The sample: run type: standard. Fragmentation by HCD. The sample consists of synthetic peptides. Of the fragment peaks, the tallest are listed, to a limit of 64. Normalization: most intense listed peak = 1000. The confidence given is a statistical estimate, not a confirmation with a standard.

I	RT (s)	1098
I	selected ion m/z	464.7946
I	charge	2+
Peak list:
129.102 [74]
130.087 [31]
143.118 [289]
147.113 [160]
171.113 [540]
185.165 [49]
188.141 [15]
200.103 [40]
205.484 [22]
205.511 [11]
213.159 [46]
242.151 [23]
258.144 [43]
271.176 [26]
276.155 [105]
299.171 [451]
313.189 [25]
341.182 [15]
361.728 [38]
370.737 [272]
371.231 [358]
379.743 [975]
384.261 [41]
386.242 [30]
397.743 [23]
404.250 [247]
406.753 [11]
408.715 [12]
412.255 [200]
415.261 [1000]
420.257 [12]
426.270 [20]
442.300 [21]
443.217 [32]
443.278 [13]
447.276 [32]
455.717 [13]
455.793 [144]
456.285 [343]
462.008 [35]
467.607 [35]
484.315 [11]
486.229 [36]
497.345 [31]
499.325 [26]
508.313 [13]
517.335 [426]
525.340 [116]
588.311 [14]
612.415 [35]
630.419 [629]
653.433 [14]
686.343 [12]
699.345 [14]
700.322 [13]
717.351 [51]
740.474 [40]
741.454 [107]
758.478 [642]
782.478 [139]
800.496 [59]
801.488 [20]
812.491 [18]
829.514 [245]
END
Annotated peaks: 415.261 y(7)(2+), 379.743 y(6)(2+), 758.478 y(6), 630.419 y(5), 171.113 b(2), 299.171 b(3), 517.335 y(4), 371.231 y(6)-17(2+), 456.285 p-17(2+), 143.118 a(2), 370.737 y(6)-18(2+), 404.250 y(3), 829.514 y(7), 412.255 b(4), 147.113 y(1), 455.793 p-18(2+), 782.478 b(7), 525.340 b(5), 741.454 y(6)-17, 276.155 y(2), 129.102 y(1)-18, 258.144 y(2)-18, 384.261 a(4), 740.474 y(6)-18, 200.103 internal AQ, 130.087 y(1)-17, 497.345 a(5), 386.242 y(3)-18, 499.325 y(4)-18, 271.176 a(3), 313.189 internal AQL, 242.151 internal QL, 426.270 internal AQLI, 812.491 y(7)-17, 653.433 b(6), 508.313 b(5)-17, 484.315 internal LIKE
Proposed peptide: VAQLIKEK, probability 99%
Chemical formula: C42H77N11O12
Theoretical neutral mass: 927.5753 Da
Error: -0.7 ppm
Cleavages seen: 7 of 7